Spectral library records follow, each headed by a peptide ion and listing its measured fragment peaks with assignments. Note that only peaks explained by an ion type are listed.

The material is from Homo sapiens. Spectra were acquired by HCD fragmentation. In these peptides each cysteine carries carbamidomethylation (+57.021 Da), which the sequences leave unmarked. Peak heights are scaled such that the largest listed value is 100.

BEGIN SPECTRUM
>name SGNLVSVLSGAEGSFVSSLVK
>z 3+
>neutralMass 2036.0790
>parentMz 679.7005
|M/Z|height|Annotation|
|:---|:---|:---|
|923.519|100|y9|
|533.329|82|y5|
|632.398|71|y6|
|259.104|66|b3|
|779.465|50|y7|
|372.187|45|b4|
|1052.561|42|y10|
|120.081|33|Imm-F|
|866.498|33|y8|
|540.277|32|b6-H2O|
|471.256|27|b5|
|1267.652|26|y13|
|344.192|25|a4|
|446.297|24|y4|
|1180.621|23|y12|
|454.229|23|b5-NH3|
|187.108|20|internal-VS|
|246.181|18|y2|
|147.113|18|y1|
|639.349|18|b7-H2O|
|145.061|15|b2|
|1034.551|14|y10-H2O|
|558.288|13|b6|
|387.225|12|internal-SVLS|
|345.140|12|internal-SGAE|
|216.098|12|internal-SGA|
|905.509|11|y9-H2O|
|159.113|11|internal-VS-CO|
|300.191|11|internal-LVS|
|201.087|11|internal-AE|
|1123.596|11|y11|
|130.086|10|y1-NH3|
|443.261|10|a5|
|201.123|10|internal-LS|
|1249.651|9|y13-H2O|
|453.249|8|b5-H2O|
|657.356|8|b7|
|282.180|8|internal-LVS-H2O|
|288.154|7|internal-SSL|
|359.266|7|y3|
|270.145|7|internal-SSL-H2O|
|213.160|7|internal-LV|
|129.066|6|internal-GA|
|753.415|6|b8-NH3|
|1162.608|6|y12-H2O|
|329.182|6|internal-LSGA|
|770.434|6|b8|
END SPECTRUM
Confidence in the match: high